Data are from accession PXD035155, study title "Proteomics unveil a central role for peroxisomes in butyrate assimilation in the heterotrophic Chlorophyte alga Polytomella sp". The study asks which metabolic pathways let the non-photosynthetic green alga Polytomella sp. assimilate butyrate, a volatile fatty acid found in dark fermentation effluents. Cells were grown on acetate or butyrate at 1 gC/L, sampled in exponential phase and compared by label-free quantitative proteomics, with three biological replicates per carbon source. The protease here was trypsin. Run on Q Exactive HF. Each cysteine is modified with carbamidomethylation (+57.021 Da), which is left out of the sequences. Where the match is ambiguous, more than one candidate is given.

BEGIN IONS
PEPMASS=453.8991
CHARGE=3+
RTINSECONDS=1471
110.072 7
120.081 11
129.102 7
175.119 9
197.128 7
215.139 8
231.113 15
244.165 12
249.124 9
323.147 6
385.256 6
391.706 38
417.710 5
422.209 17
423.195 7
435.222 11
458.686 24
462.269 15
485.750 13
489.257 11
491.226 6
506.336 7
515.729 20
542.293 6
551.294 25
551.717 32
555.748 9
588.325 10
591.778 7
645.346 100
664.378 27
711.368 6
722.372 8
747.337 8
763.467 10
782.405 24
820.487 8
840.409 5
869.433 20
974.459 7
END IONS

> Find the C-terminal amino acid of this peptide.
R, that is, arginine.

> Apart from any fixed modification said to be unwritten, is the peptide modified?
None.

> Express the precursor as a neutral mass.
From (m/z − 1.00728) × 3 we get 1358.675 Da.

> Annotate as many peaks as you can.
mz,ion
110.072,imm(H)
120.081,imm(F)
175.119,y1+
197.128,internal LT-H2O
215.139,internal LT
249.124,a2+
391.706,y6++
435.222,y7++
485.750,y8++
489.257,y3+
542.293,y9++
588.325,y4+
645.346,y5+
782.405,y6+
869.433,y7+

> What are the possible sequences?
EFLTSHGVQWR (high)

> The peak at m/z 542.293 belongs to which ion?
That peak, m/z 542.293, is y9++: the last 9 residues (LTSHGVQWR), charge 2+.

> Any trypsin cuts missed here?
Zero.